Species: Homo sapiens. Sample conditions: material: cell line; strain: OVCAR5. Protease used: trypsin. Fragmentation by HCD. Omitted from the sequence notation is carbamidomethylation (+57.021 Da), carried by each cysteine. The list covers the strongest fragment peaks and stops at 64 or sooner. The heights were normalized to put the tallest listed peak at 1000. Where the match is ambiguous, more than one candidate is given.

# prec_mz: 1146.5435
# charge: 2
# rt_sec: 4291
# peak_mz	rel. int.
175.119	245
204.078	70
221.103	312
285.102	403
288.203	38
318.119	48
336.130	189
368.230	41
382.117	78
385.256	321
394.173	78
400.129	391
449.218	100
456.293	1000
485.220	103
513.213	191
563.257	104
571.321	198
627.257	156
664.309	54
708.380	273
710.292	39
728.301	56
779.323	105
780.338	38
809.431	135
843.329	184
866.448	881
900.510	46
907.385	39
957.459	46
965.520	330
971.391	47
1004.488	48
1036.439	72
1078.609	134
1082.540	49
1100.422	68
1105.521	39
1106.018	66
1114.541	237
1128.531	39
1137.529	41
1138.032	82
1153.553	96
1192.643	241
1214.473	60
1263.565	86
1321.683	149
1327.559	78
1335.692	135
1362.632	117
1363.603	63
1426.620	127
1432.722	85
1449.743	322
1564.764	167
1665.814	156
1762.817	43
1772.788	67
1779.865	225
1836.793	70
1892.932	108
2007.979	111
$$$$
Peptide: M(+15.99)HDLNTDQENLVGTHDAPIR
Reliability: confident, 99%
Modifications: oxidation on M1
Calculated monoisotopic mass: 2291.0601 Da
Error: +5.4 ppm
Bond coverage: 18 of 19
Protein: Mitotic checkpoint protein BUB3 (BUB3, O43684)
Organism: Homo sapiens
Annotation: 175.119 [y1], 221.103 [b2-CH4SO], 285.102 [b2], 288.203 [y2], 336.130 [b3-CH4SO], 368.230 [y3-NH3], 382.117 [b3-H2O], 385.256 [y3], 400.129 [b3], 449.218 [b4-CH4SO], 456.293 [y4], 485.220 [a4], 513.213 [b4], 563.257 [b5-CH4SO], 571.321 [y5], 627.257 [b5], 664.309 [b6-CH4SO], 708.380 [y6], 710.292 [b6-H2O], 728.301 [b6], 809.431 [y7], 843.329 [b7], 866.448 [y8], 907.385 [b8-CH4SO], 965.520 [y9], 971.391 [b8], 1004.488 [y18++], 1036.439 [b9-CH4SO], 1078.609 [y10], 1100.422 [b9], 1114.541 [precursor-CH4SO++], 1137.529 [precursor-H2O++], 1138.032 [precursor-NH3++], 1192.643 [y11], 1214.473 [b10], 1263.565 [b11-CH4SO], 1321.683 [y12], 1327.559 [b11], 1362.632 [b12-CH4SO], 1426.620 [b12], 1432.722 [y13-NH3], 1449.743 [y13], 1564.764 [y14], 1665.814 [y15], 1772.788 [b16-CH4SO], 1779.865 [y16], 1836.793 [b16], 1892.932 [y17], 2007.979 [y18]